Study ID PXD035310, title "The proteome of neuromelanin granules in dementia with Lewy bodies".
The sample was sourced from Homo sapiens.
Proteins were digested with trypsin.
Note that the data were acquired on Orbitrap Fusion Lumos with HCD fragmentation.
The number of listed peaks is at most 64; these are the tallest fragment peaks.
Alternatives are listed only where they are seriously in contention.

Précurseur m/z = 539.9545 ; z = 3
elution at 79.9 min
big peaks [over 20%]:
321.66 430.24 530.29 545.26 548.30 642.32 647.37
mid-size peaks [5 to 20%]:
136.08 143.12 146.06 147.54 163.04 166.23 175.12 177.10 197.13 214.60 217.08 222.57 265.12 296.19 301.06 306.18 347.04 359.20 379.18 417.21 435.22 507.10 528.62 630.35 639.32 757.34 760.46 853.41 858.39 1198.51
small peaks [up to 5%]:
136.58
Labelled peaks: 175.12 y_1 +R, 359.20 y_3 +PS, 430.24 y_4 +A, 545.26 y_5 +D, 642.32 y_6 +P, 321.66 y_6 2+, 757.34 y_7 +D, 379.18 y_7 2+, 858.39 y_8 +T, 435.22 b_3 +(+57.02)-LYT, 548.30 b_4 +L, 647.37 b_5 +V, 760.46 b_6 +L, 417.21 b_3-H2O, 530.29 b_4-H2O, 143.12 a_1, 306.18 a_2, 217.08 int(TD), 265.12 int(YT), 136.08 immonium Y
Shortlist:
* (+57.02)-LYTLVLTDPDAPSR	moderate
Neutral mass: 1616.842 Da